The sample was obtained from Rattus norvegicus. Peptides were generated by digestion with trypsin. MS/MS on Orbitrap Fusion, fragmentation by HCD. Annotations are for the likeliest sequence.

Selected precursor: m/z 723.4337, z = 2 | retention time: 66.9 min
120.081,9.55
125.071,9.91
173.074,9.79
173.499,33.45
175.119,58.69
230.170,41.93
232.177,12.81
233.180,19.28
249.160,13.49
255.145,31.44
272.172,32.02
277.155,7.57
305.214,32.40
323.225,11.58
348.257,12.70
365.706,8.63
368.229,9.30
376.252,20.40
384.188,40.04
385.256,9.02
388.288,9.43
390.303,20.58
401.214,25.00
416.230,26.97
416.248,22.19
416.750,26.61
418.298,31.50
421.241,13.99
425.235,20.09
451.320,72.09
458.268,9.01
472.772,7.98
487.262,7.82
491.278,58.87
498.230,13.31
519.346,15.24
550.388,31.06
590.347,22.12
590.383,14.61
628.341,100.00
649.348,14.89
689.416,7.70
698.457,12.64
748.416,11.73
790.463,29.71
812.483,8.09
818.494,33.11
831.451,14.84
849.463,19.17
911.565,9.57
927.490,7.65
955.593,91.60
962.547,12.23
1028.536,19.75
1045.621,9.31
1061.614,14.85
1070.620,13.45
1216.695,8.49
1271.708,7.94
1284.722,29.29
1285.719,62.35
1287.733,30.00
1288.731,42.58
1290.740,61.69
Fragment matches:
- y1 +R, 175.119
- y2 +P, 272.172
- y3 +L, 385.256
- y6 +TLV, 698.457
- y9 +GTV, 955.593
- y10 +D, 1070.620
- b1 +[+304.2071]-A, 376.252
- b2 +D, 491.278
- b4 +GT, 649.348
- b5 +V, 748.416
- b6 +T, 849.463
- b7 +L, 962.547
- b8 +V, 1061.614
- y2-NH3, 255.145
- y3-NH3, 368.229
- b6-H2O, 831.451
- a1, 348.257
- tag ion, 305.214
Proposed sequence: [+304.2071]-ADGTVTLVLPR (confident, 99%)
Modifications: a TMTpro tag on the N-terminus; Bonds covered: 9 of 10; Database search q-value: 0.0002; Protein: Metallo-beta-lactamase domain-containing protein 1 (Mblac1, Q6AYD1); Location: 44-54; Organism: Rattus norvegicus; Order not shown by the fragments: G3-T4